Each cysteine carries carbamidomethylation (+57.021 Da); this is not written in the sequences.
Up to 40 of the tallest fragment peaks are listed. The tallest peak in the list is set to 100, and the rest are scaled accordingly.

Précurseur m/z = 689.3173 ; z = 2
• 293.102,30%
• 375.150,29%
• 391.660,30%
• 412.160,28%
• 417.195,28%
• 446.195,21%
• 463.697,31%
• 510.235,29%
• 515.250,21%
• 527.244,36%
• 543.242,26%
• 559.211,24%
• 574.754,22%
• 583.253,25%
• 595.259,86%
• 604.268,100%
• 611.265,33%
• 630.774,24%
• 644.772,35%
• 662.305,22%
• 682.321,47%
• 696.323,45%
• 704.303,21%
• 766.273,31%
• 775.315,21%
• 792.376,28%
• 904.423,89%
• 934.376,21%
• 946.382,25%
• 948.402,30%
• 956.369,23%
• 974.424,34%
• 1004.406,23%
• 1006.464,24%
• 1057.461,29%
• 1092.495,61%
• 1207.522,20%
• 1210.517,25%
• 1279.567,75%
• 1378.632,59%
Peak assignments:
| m/z | ion |
|---|---|
| 696.323 | y6 |
| 417.195 | y7++ |
| 904.423 | y8 |
| 1092.495 | y10 |
| 1207.522 | y11 |
| 604.268 | y11++ |
| 682.321 | b7 |
| 974.424 | b9 |
| 515.250 | y5-H2O |
| 595.259 | y11-H2O++ |
| 630.774 | y12-H2O++ |
| 527.244 | b6-H2O |
| 543.242 | b10-H2O++ |
| 375.150 | internal ADST |
Possible peptides:
- VADSTAHYEEAGK, probability 0.99
PTMs: none; Molecular formula: C58H88N16O23; Calculated mass: 1376.6208 Da; Precursor mass error: -0.6 ppm; Matched intensity: 46%; Backbone bonds with an ion: 6 of 12; Protein: IQ motif and ubiquitin-like domain-containing protein (Iqub, Q8CDK3); Position in protein: 9-21; Measured neutral mass: 1376.620 Da; Residues the ladder does not order: V1-A2, S4-T5, Y8-E9, E10-K13

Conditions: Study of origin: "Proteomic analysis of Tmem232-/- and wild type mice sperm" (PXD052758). Sample species: Mus musculus. The digesting enzyme was trypsin. Instrument of acquisition: timsTOF Pro. The peak lists were processed by MaxQuant, which moves fragments of known charge to their 1+ m/z.